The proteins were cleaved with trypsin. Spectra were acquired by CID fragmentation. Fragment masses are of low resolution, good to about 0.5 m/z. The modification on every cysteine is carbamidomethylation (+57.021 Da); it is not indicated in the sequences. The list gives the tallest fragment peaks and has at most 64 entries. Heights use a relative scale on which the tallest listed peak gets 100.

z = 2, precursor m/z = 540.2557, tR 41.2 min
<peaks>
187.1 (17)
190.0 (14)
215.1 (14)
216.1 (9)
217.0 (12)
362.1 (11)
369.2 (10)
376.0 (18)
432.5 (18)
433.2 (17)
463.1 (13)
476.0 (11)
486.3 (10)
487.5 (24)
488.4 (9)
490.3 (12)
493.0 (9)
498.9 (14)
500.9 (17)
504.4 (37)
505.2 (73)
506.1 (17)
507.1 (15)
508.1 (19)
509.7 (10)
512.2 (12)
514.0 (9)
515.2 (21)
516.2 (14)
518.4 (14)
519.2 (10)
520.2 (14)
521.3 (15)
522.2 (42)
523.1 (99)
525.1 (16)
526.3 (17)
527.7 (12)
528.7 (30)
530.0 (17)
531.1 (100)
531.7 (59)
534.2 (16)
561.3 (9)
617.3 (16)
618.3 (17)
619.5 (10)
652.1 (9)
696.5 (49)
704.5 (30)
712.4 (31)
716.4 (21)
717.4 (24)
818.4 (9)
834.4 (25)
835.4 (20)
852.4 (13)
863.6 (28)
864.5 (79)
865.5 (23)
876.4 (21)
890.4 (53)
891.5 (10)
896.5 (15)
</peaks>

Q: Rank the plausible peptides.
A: (ac)-M(ox)DASATVAAGK
ID confidence: very likely
Alternative assignments: none

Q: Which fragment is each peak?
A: 187.1 [y2-NH3], 190.0 [b1], 376.0 [b3], 463.1 [b4], 531.1 [p-H2O^2], 534.2 [b5], 617.3 [y7 or b6-H2O], 704.5 [y8], 716.4 [b7-H2O], 876.4 [b9], 890.4 [y10], 891.5 [y10 iso1]

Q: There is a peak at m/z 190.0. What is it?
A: At m/z 190.0: b1, corresponding to the first residue (M), charge 1+.

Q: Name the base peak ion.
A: Peak m/z 531.1 -> p-H2O^2: the whole peptide after loss of water.

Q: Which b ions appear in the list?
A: b1, b3, b4, b5 and b9.

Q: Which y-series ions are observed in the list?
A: y8 and y10.